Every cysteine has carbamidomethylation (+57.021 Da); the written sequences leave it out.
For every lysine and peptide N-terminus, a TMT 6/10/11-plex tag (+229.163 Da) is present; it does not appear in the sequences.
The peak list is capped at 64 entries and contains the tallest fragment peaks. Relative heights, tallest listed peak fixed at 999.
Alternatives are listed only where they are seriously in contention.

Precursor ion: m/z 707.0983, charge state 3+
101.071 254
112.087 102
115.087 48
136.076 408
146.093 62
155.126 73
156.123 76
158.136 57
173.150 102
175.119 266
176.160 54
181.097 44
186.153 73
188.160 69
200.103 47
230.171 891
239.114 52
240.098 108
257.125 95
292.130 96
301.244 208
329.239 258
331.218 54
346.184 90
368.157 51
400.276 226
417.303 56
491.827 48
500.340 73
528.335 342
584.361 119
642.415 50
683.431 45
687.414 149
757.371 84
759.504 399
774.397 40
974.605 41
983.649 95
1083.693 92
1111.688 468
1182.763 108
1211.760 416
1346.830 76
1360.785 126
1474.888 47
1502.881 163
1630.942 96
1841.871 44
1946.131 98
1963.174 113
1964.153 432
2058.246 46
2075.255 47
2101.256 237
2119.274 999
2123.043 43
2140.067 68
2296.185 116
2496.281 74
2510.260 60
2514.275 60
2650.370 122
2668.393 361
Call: TQGTKIASDGLKGR
Probability correct: 90%
Calculated mass: 2118.2729 Da
Precursor mass error: +0.1 ppm
Explained intensity: 32%
Bond coverage: 4 of 13
From protein: Small ribosomal subunit protein eS1 (RPS3A, P61247)
Order not fixed by the main ion series: Q2-K5, I6-D9, G10-G13
Explained peaks: y1 175.119, y5 759.504, b1 331.218, b5 974.605, b9 1360.785, prec 2119.274, immonium Q 101.071, immonium R-NH3 112.087, whole tag 230.171

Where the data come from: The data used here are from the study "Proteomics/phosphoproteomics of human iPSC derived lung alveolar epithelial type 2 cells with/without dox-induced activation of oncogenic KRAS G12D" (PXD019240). Taxonomy: Homo sapiens. The sample: strain: iPSC line with NKX2-1 GFP and SFTPC tdTomato reporters; material: iPSC-derived alveolar epithelial type 2 cells; genotype: doxycycline-inducible KRAS G12D in AAVS1; extract: whole proteome; tmt mix: doxycycline vs vehicle. The protease here was trypsin. Instrument used: Q Exactive HF-X. Charge deconvolution was applied to those fragments whose charge was readable.